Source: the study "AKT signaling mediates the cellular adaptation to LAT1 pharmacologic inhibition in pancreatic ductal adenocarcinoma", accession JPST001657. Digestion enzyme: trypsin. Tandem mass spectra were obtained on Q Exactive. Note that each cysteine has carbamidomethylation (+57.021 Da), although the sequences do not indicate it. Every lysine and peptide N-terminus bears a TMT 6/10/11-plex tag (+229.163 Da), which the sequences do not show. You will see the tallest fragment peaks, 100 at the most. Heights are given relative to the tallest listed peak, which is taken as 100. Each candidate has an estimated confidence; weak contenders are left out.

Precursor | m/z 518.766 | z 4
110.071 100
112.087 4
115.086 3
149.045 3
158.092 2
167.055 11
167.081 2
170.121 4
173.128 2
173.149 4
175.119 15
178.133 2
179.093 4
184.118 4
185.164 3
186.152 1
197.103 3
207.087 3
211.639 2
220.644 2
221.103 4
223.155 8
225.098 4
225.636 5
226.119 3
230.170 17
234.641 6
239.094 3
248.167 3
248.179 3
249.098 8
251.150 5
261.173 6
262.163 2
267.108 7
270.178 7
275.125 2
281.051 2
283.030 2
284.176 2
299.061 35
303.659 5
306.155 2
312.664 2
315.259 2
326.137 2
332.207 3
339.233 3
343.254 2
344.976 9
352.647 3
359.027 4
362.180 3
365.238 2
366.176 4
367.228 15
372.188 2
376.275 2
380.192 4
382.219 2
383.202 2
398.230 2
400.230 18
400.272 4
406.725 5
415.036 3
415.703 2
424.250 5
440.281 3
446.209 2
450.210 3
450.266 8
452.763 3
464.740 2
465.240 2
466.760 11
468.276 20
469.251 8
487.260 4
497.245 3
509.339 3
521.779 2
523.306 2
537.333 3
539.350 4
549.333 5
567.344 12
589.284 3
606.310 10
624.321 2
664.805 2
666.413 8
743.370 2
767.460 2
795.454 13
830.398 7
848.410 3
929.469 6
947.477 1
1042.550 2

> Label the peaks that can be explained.
mz,ion
175.119,y1 +R
400.230,y3 +PQ
352.647,y5++ +HS(+79.97)
367.228,b1 +H
184.118,b1++
468.276,b2 +T
234.641,b2++
567.344,b3 +V
284.176,b3++
666.413,b4 +V
795.454,b5 +E
398.230,b5++
466.760,b6++ +H
523.306,b7++ +L
158.092,y1-NH3
382.219,y3-H2O
383.202,y3-NH3
469.251,y4-H3PO4
606.310,y5-H3PO4
303.659,y5-H3PO4++
743.370,y6-H3PO4
372.188,y6-H3PO4++
830.398,y7-H3PO4
415.703,y7-H3PO4++
929.469,y8-H3PO4
465.240,y8-H3PO4++
1042.550,y9-H3PO4
521.779,y9-H3PO4++
450.266,b2-H2O
225.636,b2-H2O++
549.333,b3-H2O
339.233,a1
440.281,a2
539.350,a3
767.460,a5
197.103,int(SH-CO)
207.087,int(SH-H2O)
223.155,int(HL-CO)
225.098,int(SH)
226.119,int(PQ)
249.098,int(EH-H2O)
251.150,int(HL)
267.108,int(EH)
275.125,int(HH)
362.180,int(EHL-H2O)
366.176,int(VEH)
380.192,int(EHL)
110.071,immonium H
112.087,immonium R-NH3
230.170,cleaved tag

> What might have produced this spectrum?
1) HTVVEHLVSHHS(+79.97)PQR (prob. 98%)

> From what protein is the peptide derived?
Zinc finger protein 362 (ZNF362, Q5T0B9), residues 393 to 407.

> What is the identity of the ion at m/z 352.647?
m/z 352.647 is assigned as y5++, that is, the last 5 residues (HSPQR), charge 2+.